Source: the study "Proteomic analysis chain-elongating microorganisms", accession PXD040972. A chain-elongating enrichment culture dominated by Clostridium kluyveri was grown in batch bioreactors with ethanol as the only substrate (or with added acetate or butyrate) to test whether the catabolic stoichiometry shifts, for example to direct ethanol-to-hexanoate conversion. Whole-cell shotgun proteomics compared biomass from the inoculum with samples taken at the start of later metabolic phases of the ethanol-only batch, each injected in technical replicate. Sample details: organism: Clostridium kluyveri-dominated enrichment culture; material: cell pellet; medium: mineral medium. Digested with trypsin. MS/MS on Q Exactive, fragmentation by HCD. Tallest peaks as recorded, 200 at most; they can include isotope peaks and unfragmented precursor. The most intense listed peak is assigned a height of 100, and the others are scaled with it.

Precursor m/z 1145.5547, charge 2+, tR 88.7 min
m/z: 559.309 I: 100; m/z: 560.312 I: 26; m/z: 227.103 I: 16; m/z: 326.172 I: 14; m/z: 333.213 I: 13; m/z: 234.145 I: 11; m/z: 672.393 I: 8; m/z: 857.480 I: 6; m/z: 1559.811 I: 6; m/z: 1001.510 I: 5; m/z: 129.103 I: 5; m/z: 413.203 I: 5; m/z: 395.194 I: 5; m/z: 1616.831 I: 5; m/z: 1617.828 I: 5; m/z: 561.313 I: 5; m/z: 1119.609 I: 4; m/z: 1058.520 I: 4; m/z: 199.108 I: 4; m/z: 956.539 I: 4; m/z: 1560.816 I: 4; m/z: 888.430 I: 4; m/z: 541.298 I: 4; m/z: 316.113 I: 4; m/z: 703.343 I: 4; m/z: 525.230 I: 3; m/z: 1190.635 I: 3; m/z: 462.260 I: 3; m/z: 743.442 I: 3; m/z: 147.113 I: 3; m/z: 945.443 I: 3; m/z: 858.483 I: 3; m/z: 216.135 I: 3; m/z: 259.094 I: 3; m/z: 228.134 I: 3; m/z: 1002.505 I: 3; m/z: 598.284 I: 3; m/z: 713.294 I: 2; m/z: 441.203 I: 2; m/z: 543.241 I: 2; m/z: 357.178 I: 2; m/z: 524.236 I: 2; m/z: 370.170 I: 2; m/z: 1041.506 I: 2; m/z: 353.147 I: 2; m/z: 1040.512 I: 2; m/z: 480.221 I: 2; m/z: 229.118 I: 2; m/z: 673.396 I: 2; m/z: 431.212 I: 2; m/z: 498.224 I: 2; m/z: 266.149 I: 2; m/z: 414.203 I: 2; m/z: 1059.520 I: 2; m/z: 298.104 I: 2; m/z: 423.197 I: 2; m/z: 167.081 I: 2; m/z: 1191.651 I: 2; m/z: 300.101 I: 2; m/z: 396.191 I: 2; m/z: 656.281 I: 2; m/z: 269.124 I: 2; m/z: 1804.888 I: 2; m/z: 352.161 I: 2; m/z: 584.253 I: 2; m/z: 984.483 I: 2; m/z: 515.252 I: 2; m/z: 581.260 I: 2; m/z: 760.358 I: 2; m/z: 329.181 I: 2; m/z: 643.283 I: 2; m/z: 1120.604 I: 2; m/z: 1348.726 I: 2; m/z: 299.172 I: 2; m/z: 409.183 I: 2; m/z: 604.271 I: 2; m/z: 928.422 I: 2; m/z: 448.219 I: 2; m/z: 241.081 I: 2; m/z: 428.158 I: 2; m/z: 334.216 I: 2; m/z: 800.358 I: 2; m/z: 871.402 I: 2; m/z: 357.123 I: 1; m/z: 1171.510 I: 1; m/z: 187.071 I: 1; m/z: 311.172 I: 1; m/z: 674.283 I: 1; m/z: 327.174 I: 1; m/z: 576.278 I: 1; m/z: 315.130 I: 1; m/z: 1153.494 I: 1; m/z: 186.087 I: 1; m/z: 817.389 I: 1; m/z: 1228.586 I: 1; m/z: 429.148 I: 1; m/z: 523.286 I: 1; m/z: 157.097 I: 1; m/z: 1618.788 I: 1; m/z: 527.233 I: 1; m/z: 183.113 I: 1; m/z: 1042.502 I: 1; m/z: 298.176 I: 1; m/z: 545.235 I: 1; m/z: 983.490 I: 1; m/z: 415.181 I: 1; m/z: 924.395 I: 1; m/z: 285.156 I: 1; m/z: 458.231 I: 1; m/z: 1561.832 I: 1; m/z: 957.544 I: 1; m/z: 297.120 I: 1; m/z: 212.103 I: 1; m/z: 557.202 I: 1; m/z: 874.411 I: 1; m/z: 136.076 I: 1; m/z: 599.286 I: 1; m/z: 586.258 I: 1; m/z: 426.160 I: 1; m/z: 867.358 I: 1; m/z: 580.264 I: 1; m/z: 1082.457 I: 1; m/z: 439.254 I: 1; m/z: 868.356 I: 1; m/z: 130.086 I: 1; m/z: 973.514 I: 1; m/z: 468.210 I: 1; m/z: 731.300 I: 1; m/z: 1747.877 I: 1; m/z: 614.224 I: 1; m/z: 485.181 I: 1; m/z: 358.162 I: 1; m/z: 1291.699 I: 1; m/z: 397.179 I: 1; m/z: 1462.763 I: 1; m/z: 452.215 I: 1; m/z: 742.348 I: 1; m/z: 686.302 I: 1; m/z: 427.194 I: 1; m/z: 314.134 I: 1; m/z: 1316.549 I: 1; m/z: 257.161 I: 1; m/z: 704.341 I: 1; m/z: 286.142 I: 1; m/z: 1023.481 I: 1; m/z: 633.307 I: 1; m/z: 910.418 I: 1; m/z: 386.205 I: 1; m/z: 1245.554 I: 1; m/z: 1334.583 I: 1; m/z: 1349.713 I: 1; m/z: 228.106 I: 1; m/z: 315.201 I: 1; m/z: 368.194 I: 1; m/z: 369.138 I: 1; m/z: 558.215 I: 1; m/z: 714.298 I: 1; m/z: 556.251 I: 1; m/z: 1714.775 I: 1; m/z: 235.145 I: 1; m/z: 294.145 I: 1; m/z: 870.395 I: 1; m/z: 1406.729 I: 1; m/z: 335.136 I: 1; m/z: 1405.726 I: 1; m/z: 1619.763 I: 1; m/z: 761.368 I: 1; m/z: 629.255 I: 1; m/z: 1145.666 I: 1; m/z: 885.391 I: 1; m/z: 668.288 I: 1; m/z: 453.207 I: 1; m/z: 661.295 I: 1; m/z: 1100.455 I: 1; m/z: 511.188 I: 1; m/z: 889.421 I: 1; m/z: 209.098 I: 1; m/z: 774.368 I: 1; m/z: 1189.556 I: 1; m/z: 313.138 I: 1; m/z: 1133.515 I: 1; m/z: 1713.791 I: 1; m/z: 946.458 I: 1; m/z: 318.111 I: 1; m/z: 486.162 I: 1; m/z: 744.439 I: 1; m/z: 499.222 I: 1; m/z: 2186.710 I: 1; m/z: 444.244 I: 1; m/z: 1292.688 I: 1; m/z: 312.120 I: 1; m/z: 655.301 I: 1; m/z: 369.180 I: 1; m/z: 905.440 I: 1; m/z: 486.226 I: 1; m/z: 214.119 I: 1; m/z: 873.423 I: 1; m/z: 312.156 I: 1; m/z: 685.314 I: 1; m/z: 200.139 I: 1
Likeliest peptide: AGVEEGMGPGGGTAYVNAIPEVSK [very strong]
Molecular formula: C98H156N26O35S
Monoisotopic mass: 2289.0947 Da
Error: +0.1 ppm
Measured neutral mass: 2289.095 Da
Fragment matches: y1-H2O+ at 129.103, y1-NH3+ at 130.086, imm Y at 136.076, y1+ at 147.113, int. GV at 157.097, int. NA at 186.087, int. EG at 187.071, int. PE-CO at 199.108, a3+ at 200.139, int. GPG at 212.103, int. VN at 214.119, y2-H2O+ at 216.135, int. PE at 227.103, int. PE iso1 at 228.106, b3+ at 228.134, int. VE at 229.118, y2+ at 234.145, y2+ iso1 at 235.145, int. EE-H2O at 241.081, int. EE at 259.094, int. GPGG at 269.124, int. VNA at 285.156, int. GVE at 286.142, int. EEG-H2O at 298.104, int. NAI at 299.172, int. EGM-H2O at 300.101, y3-H2O+ at 315.201, int. EEG at 316.113, int. EGM at 318.111, int. PEV at 326.172, int. PEV iso1 at 327.174, a4+ at 329.181, y3+ at 333.213, y3+ iso1 at 334.216, b4+ at 357.178, int. VEE at 358.162, int. PGGGT at 370.170, int. PEVS at 413.203, int. PEVS iso1 at 414.203, int. GVEE at 415.181, int. IPEV at 439.254, y4-H2O+ at 444.244, int. AYVN at 448.219, y4+ at 462.260, b5-H2O+ at 468.210, b5+ at 486.226, b6-H2O+ at 525.230, y5-H2O+ at 541.298, b6+ at 543.241, y5+ at 559.309, y5+ iso1 at 560.312, y5+ iso2 at 561.313, b7-H2O+ at 656.281, y6+ at 672.393, y6+ iso1 at 673.396, b7+ at 674.283, b8-H2O+ at 713.294, b8-H2O+ iso1 at 714.298, b8+ at 731.300, y7+ at 743.442, y7+ iso1 at 744.439, y8+ at 857.480, y8+ iso1 at 858.483, b10-H2O+ at 867.358, b10-H2O+ iso1 at 868.356, b10+ at 885.391, b11-H2O+ at 924.395, y9+ at 956.539, y9+ iso1 at 957.544, y21-NH3++ at 1023.481, b13-H2O+ at 1082.457, b13+ at 1100.455, y10+ at 1119.609, y10+ iso1 at 1120.604, b14-H2O+ at 1153.494, b14+ at 1171.510, y11+ at 1190.635, y12+ at 1291.699, b15-H2O+ at 1316.549, b15+ at 1334.583, y13+ at 1348.726, y14+ at 1405.726, y14+ iso1 at 1406.729, y15+ at 1462.763, y16+ at 1559.811, y16+ iso1 at 1560.816, y16+ iso2 at 1561.832, y17+ at 1616.831, y17+ iso1 at 1617.828, b19-H2O+ at 1713.791, y18+ at 1747.877, y19+ at 1804.888